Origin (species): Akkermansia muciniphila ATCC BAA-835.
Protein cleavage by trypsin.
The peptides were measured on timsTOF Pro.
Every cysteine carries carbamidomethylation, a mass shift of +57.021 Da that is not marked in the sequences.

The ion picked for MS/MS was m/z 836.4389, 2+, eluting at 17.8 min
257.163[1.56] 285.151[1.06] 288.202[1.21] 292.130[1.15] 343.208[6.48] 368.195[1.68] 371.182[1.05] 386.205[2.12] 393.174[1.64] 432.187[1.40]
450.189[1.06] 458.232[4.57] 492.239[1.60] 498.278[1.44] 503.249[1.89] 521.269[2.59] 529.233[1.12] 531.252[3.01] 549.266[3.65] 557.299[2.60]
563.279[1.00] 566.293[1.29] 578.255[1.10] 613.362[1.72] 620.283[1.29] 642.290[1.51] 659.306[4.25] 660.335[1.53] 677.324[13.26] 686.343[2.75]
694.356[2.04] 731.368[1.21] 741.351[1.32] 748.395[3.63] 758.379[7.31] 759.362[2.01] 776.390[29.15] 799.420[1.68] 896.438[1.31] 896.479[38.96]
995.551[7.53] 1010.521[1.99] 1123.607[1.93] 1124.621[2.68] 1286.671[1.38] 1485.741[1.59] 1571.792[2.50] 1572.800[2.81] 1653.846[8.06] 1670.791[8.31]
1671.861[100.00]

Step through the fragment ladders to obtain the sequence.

For precursor m/z 836.4389 and charge 2+: neutral mass 1670.863 Da.

Take water plus a proton (19.018) as the start and read the y series from the C-terminus:
y? 343.208: +324.190 = a stretch that the mass alone does not identify
y? 458.232: +115.024 = D
y? 557.299: +99.067 = V
y? 686.343: +129.044 = E
y? 799.420: +113.077 = L/I
y? 896.479: +97.059 = P
y? 995.551: +99.072 = V
y? 1123.607: +128.056 = Q
y? 1286.671: +163.064 = Y
y? 1572.800: +286.129 = a stretch that the mass alone does not identify
From the last y ion to the whole peptide (MH+): 99.07 = V

b ions, from the N-terminus, starting at a proton (1.007):
b? 285.151: +284.144 = a gap that may be F + H, or Q + R (this step gives no order)
b? 386.205: +101.054 = T
b? 549.266: +163.061 = Y
b? 677.324: +128.058 = Q
b? 776.390: +99.066 = V

Between the cleavages of b 285.151 and y 1572.800, by the precursor mass: 185.07 = a gap that may be A + N, or G + Q (this step gives no order)

Putting the steps together: V{185.07}TYQVPLEVD{324.190}. This is not a full sequence. I and L are not distinguished.

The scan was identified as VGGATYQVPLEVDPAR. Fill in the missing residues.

GGA accounts for the 185.07 gap (calc. 185.080).
PAR accounts for the 324.190 gap (calc. 324.191).
The whole peptide comes to 1670.863 Da, against 1670.863 measured.

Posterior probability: 0.99
Annotated peaks: 343.208 y3, 458.232 y4, 557.299 y5, 686.343 y6, 799.420 y7, 896.479 y8, 995.551 y9, 498.278 y9 2+, 1123.607 y10, 1286.671 y11, 694.356 y12 2+, 758.379 y14 2+, 1572.800 y15, 285.151 b4, 386.205 b5, 549.266 b6, 677.324 b7, 776.390 b8, 368.195 b5-H2O, 531.252 b6-H2O, 659.306 b7-H2O, 759.362 b8-NH3, 521.269 a6, 748.395 a8, 1671.861 prec, 292.130 internal YQ, 393.174 internal TYQ